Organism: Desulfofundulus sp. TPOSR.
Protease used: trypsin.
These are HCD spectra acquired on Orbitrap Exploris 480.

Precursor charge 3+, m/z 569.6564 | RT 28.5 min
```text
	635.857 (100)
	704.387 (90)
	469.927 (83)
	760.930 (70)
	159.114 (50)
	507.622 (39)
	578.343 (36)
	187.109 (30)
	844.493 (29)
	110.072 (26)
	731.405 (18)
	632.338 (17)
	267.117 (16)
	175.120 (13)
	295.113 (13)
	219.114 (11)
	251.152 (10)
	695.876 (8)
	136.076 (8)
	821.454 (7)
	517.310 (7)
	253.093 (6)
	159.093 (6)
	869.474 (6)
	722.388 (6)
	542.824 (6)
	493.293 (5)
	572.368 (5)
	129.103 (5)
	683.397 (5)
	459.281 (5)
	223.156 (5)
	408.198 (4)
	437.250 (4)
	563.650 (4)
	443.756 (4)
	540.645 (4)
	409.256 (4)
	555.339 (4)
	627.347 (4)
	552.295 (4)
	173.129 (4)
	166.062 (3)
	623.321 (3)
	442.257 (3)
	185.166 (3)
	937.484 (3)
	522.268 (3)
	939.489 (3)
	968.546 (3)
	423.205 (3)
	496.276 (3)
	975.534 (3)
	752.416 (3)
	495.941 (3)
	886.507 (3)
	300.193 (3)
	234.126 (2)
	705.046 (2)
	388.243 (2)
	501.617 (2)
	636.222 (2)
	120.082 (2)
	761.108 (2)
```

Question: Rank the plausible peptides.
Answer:
1. SVLHDAVVWQLAGRR (0.99)

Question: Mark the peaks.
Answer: imm H at 110.072; imm W at 159.093; a2 at 159.114; y1 at 175.120; b2 at 187.109; LH-28 internal at 223.156; LH internal at 251.152; HD internal at 253.093; b3 at 300.193; y3 at 388.243; a4 at 409.256; b4 at 437.250; y4-17 at 442.257; y7^2+ at 443.756; y4 at 459.281; y12^3+ at 469.927; y8^2+ at 493.293; y13^3+ at 507.622; y14^3+ at 540.645; y9^2+ at 542.824; y5-17 at 555.339; precursor-18^3+ at 563.650; y5 at 572.368; y10^2+ at 578.343; b6 at 623.321; y11-17^2+ at 627.347; y11^2+ at 635.857; y6-17 at 683.397; y12-17^2+ at 695.876; y12^2+ at 704.387; b7 at 722.388; y13-17^2+ at 752.416; y13^2+ at 760.930; b8 at 821.454; y7-17 at 869.474; y7 at 886.507; y8-17 at 968.546